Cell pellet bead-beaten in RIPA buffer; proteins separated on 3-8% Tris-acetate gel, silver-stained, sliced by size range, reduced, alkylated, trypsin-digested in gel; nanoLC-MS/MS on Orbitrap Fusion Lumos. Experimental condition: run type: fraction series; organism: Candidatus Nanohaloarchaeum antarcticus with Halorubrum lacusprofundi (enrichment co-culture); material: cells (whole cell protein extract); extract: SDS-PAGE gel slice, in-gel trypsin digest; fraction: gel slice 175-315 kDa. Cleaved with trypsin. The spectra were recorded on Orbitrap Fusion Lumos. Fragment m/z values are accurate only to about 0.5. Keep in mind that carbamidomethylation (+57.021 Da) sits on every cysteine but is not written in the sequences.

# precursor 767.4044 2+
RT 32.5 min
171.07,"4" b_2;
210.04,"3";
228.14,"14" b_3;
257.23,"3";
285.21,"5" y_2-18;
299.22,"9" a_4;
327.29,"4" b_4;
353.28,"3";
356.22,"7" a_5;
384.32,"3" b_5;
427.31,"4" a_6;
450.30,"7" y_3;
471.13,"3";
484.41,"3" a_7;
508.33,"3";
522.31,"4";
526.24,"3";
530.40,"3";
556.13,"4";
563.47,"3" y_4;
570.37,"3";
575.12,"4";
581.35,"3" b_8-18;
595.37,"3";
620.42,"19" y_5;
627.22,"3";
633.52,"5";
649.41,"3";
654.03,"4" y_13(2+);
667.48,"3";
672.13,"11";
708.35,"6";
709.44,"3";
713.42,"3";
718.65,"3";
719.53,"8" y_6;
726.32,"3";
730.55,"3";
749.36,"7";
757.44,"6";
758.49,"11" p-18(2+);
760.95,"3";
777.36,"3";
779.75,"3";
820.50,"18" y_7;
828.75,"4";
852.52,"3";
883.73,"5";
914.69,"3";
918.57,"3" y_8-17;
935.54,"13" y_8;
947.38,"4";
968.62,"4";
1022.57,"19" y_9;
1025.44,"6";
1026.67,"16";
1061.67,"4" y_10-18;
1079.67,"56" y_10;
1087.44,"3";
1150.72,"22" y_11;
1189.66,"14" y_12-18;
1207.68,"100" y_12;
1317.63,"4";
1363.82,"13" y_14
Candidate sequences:
- VAGVGAGSDTVGLFQR | confident
Elemental formula: C66H108N20O22 | Calculated mass: 1532.7947 Da | Intensity explained: 70% | Bond coverage: 12 of 15 | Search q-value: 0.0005